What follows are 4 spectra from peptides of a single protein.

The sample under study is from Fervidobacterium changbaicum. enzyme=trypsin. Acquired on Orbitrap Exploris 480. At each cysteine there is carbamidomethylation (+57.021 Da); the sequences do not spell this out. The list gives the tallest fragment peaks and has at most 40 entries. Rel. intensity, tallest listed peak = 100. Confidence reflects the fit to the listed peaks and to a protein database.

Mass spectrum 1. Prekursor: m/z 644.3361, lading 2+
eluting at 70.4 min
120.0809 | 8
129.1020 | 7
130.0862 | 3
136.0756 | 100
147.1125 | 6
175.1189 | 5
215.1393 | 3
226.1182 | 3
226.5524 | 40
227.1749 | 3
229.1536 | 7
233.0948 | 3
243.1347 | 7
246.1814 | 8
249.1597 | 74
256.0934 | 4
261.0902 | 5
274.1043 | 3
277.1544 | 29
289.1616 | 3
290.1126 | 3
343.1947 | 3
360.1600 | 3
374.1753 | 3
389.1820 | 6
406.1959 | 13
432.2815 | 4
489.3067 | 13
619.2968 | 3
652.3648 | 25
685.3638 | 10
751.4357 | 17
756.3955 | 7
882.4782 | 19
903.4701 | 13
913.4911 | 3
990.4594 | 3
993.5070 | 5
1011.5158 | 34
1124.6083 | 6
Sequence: YLEMVYGSVVK (prob. 0.99)
Matched peaks: 136.0756 immonium Y, 249.1597 a2, 1011.5158 y9, 277.1544 b2, 652.3648 y6, 882.4782 y8, 751.4357 y7, 489.3067 y5, 406.1959 b3, 246.1814 y2, 129.1020 y1-H2O, 229.1536 y2-NH3, 243.1347 internal LE, 1124.6083 y10, 147.1125 y1, 261.0902 internal EM, 993.5070 y9-H2O, 432.2815 y4, 215.1393 internal LE-CO, 360.1600 internal EMV, 130.0862 y1-NH3, 343.1947 internal GSVV, 374.1753 internal LEM, 233.0948 internal EM-CO

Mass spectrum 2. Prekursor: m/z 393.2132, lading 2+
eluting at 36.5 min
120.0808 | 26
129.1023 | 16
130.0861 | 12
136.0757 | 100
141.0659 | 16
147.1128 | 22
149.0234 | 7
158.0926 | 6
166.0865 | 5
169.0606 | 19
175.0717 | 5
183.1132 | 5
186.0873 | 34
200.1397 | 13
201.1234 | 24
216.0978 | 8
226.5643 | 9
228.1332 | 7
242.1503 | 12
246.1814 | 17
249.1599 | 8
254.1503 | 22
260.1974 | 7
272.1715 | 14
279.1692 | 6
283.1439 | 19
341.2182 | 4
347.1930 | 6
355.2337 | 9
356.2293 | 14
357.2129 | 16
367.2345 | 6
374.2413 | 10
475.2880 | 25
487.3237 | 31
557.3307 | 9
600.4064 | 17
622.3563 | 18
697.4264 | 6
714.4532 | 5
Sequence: YFGGTLK (prob. 0.95)
Matched peaks: 136.0757 immonium Y, 120.0808 immonium F, 475.2880 y5, 201.1234 y4-NH3++, 147.1128 y1, 283.1439 a2, 622.3563 y6, 129.1023 y1-H2O, 130.0861 y1-NH3, 216.0978 internal GGT, 260.1974 y2
Likely interfering peptide: ANILQVK (2+, m/z 393.25): 186.0873 b2, 246.1814 y2, 374.2413 y3, 487.3237 y4, 600.4064 y5, 714.4532 y6

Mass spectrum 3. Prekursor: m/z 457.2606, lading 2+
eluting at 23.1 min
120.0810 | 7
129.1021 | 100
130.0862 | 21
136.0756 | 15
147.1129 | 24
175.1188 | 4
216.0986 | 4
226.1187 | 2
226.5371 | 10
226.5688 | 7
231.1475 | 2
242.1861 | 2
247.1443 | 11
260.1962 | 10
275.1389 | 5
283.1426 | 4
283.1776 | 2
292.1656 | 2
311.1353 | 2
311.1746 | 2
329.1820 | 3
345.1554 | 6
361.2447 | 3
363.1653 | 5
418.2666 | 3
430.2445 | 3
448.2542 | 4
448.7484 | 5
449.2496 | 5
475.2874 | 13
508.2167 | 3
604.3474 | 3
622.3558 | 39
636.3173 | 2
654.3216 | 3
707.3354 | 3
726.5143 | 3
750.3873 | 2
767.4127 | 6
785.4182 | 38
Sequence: KYFGGTLK (prob. 0.99)
Matched peaks: 129.1021 y1-H2O, 622.3558 y6, 785.4182 y7, 147.1129 y1, 130.0862 y1-NH3, 136.0756 immonium Y, 475.2874 y5, 260.1962 y2, 120.0810 immonium F, 767.4127 b7, 449.2496 prec-NH3++ M+1, 363.1653 internal FGGT, 448.7484 prec-NH3++, 275.1389 b2-NH3, 216.0986 internal GGT, 448.2542 prec-H2O++, 654.3216 b6, 604.3474 y6-H2O, 329.1820 internal GGTL, 418.2666 y4, 361.2447 y3, 750.3873 b7-NH3, 242.1861 y2-H2O, 292.1656 b2, 636.3173 b6-H2O

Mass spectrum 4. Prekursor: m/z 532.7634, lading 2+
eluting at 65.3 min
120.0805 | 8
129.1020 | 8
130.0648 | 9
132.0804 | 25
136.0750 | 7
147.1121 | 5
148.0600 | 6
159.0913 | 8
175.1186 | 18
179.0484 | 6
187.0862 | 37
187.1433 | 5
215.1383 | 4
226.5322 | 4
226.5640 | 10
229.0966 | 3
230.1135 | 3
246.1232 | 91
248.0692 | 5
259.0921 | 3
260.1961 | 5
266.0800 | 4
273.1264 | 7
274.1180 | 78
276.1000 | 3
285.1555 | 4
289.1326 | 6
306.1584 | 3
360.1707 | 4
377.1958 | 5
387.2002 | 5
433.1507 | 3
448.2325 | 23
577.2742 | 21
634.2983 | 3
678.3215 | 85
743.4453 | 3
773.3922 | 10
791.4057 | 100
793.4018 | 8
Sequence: SWLTEAAMR (prob. 0.99)
Matched peaks: 791.4057 y7, 246.1232 a2, 678.3215 y6, 274.1180 b2, 448.2325 y4, 577.2742 y5, 175.1186 y1, 773.3922 y7-H2O, 159.0913 immonium W, 289.1326 y2-NH3, 377.1958 y3, 387.2002 b3, 187.1433 internal LT-CO, 215.1383 internal LT, 360.1707 y3-NH3, 306.1584 y2

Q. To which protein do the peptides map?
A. Urocanate hydratase (hutU, A0ABX5QSJ1).

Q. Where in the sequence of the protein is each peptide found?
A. SWLTEAAMR (17-25), KYFGGTLK (152-159), YFGGTLK (153-159), YLEMVYGSVVK (288-298).

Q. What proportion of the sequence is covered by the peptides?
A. 28 of 554 residues; coverage 5%.